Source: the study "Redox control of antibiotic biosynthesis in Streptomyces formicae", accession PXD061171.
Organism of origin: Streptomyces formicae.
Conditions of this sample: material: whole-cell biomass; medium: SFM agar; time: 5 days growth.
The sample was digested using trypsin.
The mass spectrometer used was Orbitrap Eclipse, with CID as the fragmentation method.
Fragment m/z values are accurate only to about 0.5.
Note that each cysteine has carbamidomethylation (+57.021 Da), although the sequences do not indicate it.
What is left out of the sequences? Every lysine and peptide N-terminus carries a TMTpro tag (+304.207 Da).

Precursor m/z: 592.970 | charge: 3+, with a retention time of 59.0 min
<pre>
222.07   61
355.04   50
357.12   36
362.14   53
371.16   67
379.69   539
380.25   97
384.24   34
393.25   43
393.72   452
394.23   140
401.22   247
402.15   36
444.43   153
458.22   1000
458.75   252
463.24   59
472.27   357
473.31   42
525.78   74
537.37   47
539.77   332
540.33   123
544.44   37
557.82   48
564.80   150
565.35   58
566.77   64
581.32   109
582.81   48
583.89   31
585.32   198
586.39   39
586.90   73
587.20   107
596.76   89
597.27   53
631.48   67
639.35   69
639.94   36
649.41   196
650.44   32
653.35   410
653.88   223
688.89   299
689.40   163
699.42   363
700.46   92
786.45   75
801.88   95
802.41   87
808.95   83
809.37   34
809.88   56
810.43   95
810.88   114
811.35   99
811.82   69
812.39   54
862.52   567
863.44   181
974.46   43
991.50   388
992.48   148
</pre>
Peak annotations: y3 at 401.22, y4 at 472.27, y5 at 585.32, y6 at 699.42, y7 at 862.52, y8 at 991.50, y9^2+ at 564.80, b2 at 463.24, b3 at 649.41, b4 at 786.45, b4^2+ at 393.72, b5^2+ at 458.22, b6^2+ at 539.77, b7^2+ at 596.76, b8^2+ at 653.35, b9^2+ at 688.89, b11^2+ at 801.88, y3-NH3 at 384.24, y8-NH3 at 974.46, parent-H2O^3+ at 587.20, y3 isotope at 402.15, y4 isotope at 473.31, y5 isotope at 586.39, b3 isotope at 650.44, y6 isotope at 700.46, y7 isotope at 863.44, y8 isotope at 992.48
Sequence: ASWHEYNLAPER
Assignment confidence: 99%
Could also be: none
Bond coverage: 9 of 11; From protein: Uncharacterized protein (KY5_0722c, A0A291Q1W8); Position in protein: 3-14; Cleavage: one end was not made by the enzyme; Order not fixed by the main ion series: A1-S2, P10-E11